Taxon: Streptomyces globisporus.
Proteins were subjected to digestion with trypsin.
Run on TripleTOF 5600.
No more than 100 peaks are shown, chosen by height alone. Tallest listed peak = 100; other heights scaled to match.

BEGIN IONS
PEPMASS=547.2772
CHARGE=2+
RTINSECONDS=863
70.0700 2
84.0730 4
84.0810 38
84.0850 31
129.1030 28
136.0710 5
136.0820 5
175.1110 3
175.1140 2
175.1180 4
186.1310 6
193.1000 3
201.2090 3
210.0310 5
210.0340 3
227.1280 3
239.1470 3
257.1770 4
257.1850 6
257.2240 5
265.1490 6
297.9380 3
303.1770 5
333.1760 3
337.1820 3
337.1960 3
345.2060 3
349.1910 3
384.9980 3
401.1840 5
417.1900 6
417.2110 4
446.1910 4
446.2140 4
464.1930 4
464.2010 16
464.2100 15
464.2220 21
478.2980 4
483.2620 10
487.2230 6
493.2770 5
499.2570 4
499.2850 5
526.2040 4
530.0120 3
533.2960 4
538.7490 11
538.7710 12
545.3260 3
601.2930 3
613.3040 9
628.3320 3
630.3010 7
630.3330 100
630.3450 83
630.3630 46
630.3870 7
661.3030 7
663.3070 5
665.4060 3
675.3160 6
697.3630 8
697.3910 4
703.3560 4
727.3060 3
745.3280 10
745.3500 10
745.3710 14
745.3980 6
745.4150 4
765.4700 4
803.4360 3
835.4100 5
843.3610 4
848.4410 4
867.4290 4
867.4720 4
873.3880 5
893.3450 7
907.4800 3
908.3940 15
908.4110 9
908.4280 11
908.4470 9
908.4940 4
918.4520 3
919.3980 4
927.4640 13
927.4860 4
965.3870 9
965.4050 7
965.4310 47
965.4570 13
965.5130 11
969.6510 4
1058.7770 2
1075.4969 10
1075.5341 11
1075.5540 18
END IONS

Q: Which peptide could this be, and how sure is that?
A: KGYDPVMGAR, almost certain, 99%

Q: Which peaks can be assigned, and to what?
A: 175.1180: y1 | 303.1770: y3 | 533.2960: y5 | 630.3450: y6 | 745.3710: y7 | 908.4280: y8 | 965.4570: y9 | 349.1910: b3 | 464.2100: b4 | 417.1900: y4-NH3 | 613.3040: y6-NH3 | 446.2140: y8-NH3^2 | 538.7710: prec-NH3^2 | 84.0810: imm(K-NH3)

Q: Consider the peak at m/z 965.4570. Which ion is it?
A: m/z 965.4570 is labelled y9, which refers to the last 9 residues (GYDPVMGAR), charge 1+.